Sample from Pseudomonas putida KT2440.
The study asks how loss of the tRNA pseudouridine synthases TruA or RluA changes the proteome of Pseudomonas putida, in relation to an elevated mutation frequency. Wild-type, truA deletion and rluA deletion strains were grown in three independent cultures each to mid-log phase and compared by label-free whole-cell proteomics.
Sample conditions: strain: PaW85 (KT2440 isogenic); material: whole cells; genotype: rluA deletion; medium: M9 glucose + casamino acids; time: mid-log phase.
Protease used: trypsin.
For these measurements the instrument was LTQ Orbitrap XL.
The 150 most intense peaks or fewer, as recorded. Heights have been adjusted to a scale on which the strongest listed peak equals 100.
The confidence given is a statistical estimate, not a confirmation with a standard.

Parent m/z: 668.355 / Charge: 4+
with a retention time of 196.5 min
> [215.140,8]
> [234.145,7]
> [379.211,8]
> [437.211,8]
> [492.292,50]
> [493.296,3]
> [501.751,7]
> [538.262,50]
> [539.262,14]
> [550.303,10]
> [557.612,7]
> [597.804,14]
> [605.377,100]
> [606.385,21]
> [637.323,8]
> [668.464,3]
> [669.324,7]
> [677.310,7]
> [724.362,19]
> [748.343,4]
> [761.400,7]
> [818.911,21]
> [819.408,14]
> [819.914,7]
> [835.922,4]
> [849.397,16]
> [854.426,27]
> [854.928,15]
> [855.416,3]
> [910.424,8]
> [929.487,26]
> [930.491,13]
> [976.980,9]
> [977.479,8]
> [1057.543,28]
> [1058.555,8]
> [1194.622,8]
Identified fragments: 379.211 b4, 492.292 b5, 493.296 b5 13C, 597.804 y11²⁺, 605.377 b6, 606.385 b6 13C, 761.400 y14²⁺, 818.911 y15²⁺, 819.408 y15²⁺ 13C, 819.914 y15²⁺ 13C2, 854.426 y16²⁺, 854.928 y16²⁺ 13C, 929.487 y8, 930.491 y8 13C, 976.980 y19²⁺, 977.479 y19²⁺ 13C, 1057.543 y10, 1058.555 y10 13C, 1194.622 y11
Matches:
- HGLALLLGSTAN[Deamidated]DVLHGAPC[Carbamidomethyl]DVLAVR | 90%
Elemental formula: C116H192N34O36S | Matched intensity: 67% | Bonds covered: 10 of 25 | Species: Pseudomonas putida